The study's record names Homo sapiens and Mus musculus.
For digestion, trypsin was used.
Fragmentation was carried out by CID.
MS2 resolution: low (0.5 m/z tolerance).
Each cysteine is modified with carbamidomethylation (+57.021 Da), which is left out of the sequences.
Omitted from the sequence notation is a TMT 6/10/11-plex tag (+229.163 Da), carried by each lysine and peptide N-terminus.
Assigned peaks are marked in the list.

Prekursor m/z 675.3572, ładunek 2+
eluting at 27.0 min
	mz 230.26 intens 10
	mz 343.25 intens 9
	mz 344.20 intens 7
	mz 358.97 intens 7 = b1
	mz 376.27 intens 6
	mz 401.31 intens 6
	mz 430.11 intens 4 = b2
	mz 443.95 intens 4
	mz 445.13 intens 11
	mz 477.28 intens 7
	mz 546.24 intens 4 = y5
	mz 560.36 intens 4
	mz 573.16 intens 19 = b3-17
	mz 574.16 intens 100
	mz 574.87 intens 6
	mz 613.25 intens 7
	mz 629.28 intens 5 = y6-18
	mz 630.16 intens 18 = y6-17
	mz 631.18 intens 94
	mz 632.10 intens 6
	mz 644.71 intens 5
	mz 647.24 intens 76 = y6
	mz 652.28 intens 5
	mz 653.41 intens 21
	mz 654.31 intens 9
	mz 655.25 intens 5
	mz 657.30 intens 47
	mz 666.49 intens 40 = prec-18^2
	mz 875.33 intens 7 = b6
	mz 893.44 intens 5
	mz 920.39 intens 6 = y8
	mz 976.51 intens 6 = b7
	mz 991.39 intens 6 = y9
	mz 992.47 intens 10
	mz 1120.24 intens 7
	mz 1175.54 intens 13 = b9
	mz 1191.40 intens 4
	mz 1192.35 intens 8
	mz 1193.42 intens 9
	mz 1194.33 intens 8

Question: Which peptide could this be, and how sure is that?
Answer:
1. EACLTATAQR (99%)

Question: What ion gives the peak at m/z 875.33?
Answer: You are looking at b6 at m/z 875.33, which corresponds to the first 6 residues (EACLTA), charge 1+.